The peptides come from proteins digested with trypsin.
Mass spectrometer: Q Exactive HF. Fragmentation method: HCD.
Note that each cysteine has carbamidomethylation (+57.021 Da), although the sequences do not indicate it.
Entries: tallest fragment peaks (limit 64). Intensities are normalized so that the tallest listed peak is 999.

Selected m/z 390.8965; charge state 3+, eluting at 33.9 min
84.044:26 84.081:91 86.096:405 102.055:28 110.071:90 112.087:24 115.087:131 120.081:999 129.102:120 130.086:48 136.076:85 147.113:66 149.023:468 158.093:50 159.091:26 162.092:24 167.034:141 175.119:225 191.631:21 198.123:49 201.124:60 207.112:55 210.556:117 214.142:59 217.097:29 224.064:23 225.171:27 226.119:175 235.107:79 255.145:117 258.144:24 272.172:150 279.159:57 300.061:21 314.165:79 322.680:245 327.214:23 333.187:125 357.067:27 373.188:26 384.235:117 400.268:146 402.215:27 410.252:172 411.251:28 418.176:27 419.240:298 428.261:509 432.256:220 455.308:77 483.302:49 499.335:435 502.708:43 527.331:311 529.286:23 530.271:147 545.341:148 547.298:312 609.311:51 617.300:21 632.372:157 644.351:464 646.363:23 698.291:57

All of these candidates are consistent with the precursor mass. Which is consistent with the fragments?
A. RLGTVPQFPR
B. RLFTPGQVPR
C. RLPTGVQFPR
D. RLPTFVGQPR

Answer: A

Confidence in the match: 99%
Identified fragments:
84.044 → imm. Q-17
86.096 → imm. L/I
112.087 → imm. R-17
120.081 → imm. F
158.093 → y1-17
175.119 → y1
198.123 → int(PQ-28)
201.124 → int(TV)
226.119 → int(PQ)
255.145 → y2-17
258.144 → int(GTV)
272.172 → y2
314.165 → y5-17^2
322.680 → y5^2
327.214 → b3
373.188 → int(PQF)
400.268 → a4
402.215 → y3-17
410.252 → b4-18
419.240 → y3
428.261 → b4
499.335 → a5
527.331 → b5
529.286 → y4-18
530.271 → y4-17
547.298 → y4
644.351 → y5